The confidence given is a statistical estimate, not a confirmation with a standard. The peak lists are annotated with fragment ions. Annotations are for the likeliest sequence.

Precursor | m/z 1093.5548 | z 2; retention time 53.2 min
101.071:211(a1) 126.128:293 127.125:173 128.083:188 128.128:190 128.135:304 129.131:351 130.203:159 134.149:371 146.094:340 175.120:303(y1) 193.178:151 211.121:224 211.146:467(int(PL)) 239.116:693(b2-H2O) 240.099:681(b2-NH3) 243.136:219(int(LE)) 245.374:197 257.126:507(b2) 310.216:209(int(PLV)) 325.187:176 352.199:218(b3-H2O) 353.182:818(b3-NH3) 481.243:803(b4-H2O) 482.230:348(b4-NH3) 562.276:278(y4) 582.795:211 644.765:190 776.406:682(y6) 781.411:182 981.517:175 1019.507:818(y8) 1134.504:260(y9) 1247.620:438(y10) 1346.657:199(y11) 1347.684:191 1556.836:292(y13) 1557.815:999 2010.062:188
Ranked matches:
#1 QQLEMPLVLDQDLTQQMR 99%
PTMs: none
Theoretical neutral mass: 2185.0871 Da
Error: +3.6 ppm
Protein match: Olfactory marker protein (Omp, Q64288)
Residues: 9-26
Taxon: Mus musculus
Order taken from the database: L3-M5, P6-L7, Q11-D12, L13-T14, Q15-M17

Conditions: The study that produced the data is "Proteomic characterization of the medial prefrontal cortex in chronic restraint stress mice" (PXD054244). Taxonomy: Mus musculus. Experimental condition: material: medial prefrontal cortex. Proteins were proteolysed with trypsin. The experiment used Orbitrap Fusion Lumos as its mass spectrometer.